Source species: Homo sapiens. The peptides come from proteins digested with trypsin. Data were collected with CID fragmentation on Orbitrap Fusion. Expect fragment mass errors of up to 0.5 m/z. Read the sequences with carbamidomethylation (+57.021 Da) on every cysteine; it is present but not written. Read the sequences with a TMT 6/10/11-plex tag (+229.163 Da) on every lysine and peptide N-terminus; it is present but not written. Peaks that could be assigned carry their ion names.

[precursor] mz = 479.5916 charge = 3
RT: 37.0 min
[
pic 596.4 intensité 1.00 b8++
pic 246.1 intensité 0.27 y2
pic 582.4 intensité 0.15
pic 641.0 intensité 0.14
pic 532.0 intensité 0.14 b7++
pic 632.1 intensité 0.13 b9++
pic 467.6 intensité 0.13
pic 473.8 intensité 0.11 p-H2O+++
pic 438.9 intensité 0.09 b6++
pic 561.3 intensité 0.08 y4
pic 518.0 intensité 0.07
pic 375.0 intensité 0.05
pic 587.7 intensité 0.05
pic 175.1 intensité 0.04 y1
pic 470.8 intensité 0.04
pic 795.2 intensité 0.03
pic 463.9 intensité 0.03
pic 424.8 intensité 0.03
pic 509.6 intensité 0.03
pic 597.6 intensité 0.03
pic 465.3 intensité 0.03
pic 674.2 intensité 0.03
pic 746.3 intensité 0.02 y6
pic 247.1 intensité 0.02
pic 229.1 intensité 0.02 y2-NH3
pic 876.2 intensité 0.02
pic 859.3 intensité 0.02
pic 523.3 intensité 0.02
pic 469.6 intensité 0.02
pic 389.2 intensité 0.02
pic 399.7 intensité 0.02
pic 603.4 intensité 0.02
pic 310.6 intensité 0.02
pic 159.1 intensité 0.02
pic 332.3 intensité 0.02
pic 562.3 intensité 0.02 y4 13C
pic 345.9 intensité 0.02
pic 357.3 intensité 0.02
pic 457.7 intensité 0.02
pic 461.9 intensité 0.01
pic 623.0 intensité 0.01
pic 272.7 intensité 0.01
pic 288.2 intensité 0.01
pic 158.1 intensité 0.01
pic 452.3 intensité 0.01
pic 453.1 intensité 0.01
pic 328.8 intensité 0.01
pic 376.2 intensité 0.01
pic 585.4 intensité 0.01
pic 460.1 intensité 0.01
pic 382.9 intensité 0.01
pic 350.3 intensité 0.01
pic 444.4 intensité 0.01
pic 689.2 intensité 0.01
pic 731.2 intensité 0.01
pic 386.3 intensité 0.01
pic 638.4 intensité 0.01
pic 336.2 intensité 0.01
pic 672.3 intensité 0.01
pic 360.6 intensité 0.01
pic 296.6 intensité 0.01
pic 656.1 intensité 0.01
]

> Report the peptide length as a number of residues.
Residues: 10.

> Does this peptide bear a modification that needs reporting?
No, none to report.

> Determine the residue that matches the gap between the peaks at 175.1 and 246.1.
A gap of 71.0 fits alanine (A), residue mass 71.0.

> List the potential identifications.
RFSAGQWEAR (99%)

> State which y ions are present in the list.
y1, y2, y4 and y6.

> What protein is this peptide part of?
Ribosomal biogenesis protein LAS1L (LAS1L, Q9Y4W2), residues 439 to 448.

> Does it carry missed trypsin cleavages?
1, C-terminal to R1.

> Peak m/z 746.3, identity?
Identity of m/z 746.3: y6 - the last 6 residues (GQWEAR), charge 1+.